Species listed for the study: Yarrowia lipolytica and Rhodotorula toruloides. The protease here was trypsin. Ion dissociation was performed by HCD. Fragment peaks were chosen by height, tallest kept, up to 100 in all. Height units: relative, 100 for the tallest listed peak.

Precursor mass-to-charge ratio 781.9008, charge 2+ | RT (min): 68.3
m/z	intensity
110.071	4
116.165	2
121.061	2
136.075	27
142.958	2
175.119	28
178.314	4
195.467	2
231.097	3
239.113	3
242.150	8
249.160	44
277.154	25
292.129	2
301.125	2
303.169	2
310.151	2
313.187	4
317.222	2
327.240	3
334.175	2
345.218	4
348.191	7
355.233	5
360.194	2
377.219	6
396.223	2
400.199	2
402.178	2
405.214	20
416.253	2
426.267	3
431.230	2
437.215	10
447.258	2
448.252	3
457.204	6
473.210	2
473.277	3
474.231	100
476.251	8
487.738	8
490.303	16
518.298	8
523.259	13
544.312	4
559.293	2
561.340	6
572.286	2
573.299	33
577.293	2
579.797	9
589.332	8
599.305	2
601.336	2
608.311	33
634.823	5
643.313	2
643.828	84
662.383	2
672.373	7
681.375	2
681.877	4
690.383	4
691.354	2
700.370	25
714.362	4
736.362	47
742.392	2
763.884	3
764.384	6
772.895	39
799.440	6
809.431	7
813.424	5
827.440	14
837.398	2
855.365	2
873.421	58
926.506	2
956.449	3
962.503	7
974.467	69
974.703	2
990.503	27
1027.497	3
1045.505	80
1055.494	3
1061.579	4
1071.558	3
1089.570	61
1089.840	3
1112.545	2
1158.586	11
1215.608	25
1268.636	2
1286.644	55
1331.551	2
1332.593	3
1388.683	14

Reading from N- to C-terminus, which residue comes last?
Arginine, R.

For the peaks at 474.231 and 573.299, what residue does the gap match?
Taking the difference yields 99.068, in agreement with valine (V), residue mass 99.068.

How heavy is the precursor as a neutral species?
1561.787 Da [(m/z − 1.00728) × 2].

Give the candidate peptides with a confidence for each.
YLAGLATHYVPSDR (99%)

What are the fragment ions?
immonium H 110.071, immonium Y 136.075, y1 175.119, internal-TH 239.113, internal-LAG 242.150, a2 249.160, b2 277.154, internal-ATH 310.151, internal-AGLA 313.187, b3 348.191, internal-LAGL 355.233, internal-YVP 360.194, a4 377.219, internal-HYV 400.199, internal-THY 402.178, b4 405.214, y7^2 437.215, y4-NH3 457.204, y4 474.231, y8^2 487.738, a5 490.303, b5 518.298, y9^2 523.259, a6 561.340, y5 573.299, y10^2 579.797, b6 589.332, y11-H2O^2 599.305, y11^2 608.311, y12-H2O^2 634.823, y12^2 643.828, a7 662.383, b7-H2O 672.373, b7 690.383, y13^2 700.370, y6 736.362, p-H2O^2 772.895, a8 799.440, b8-H2O 809.431, b8 827.440, y7 873.421, y8-H2O 956.449, a9 962.503, y8 974.467, b9 990.503, y9-H2O 1027.497, y9 1045.505, a10 1061.579, b10-H2O 1071.558, b10 1089.570, y10 1158.586, y11 1215.608, y12-H2O 1268.636, y12 1286.644, b13 1388.683

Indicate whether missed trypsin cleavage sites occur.
It has none.